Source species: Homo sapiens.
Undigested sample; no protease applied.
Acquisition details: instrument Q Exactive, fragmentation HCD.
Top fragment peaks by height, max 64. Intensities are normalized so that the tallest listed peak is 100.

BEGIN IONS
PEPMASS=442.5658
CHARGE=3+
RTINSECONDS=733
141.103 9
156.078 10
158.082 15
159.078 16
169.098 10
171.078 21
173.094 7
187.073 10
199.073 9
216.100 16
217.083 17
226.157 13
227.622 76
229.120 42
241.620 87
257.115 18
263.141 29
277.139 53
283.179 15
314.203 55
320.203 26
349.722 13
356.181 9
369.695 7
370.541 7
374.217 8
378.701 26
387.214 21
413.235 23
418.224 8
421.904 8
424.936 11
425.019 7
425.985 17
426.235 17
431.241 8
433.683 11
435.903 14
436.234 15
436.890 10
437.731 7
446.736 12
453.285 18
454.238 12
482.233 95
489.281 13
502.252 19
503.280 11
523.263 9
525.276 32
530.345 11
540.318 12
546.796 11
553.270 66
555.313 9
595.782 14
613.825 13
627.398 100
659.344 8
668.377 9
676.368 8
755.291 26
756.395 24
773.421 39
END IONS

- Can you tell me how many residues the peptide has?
  Number of residues: 13.

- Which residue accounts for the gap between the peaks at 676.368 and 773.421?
  The separation is 97.053, consistent with proline (P) at residue mass 97.053.

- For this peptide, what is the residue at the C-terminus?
  Serine, S.

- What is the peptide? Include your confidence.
  GRMHAPGKGLSQS
Assignment confidence: 99%
Close rivals: n/a

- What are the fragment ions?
  676.368  y7
773.421  y8
387.214  y8++
482.233  b4
241.620  b4++
553.270  b5
277.139  b5++
418.224  b8++
446.736  b9++
503.280  b10++
546.796  b11++
216.100  y2-H2O
217.083  y2-NH3
659.344  y7-NH3
756.395  y8-NH3
378.701  y8-NH3++
437.731  b9-H2O++
454.238  a4
525.276  a5
436.890  precursor-NH3+++
283.179  int PGK
453.285  int PGKGL
540.318  int PGKGLS

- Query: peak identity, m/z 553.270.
  mz=553.270; ion=b5; description=the first 5 residues (GRMHA), charge 1+

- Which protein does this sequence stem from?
  Small ribosomal subunit protein uS15 (RPS13, P62277), residues 2 to 14.

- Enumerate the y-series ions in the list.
  y7 and y8.

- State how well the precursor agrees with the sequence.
  Referenced to the computed m/z of 442.5629, the error is +6.5 ppm.